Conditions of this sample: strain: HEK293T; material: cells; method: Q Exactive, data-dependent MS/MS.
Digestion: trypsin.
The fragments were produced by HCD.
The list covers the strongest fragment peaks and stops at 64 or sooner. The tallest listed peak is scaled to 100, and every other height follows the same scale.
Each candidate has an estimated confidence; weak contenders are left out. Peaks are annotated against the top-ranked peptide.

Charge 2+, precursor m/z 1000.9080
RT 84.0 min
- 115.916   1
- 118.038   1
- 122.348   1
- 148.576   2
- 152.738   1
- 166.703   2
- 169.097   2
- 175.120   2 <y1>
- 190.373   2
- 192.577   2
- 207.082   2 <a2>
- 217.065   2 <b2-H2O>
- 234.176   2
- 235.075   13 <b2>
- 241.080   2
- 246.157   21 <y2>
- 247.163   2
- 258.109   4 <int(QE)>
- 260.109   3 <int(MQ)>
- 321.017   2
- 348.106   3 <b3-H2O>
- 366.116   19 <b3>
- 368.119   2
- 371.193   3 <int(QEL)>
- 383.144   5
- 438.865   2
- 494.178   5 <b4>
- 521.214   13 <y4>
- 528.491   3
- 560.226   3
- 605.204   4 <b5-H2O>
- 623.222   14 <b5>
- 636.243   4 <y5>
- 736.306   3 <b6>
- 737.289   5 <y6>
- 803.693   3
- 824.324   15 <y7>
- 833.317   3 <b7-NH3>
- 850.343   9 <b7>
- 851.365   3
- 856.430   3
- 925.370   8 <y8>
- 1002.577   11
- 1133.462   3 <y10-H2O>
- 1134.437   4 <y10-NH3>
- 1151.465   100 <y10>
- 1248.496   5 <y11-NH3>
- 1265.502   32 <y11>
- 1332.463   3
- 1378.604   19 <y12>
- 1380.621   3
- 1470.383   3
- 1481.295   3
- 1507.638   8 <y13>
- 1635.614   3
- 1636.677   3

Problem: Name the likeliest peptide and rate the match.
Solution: M[+15.9949]SMQELNPETSTDC[+57.0215]DAR (prob. 0.98)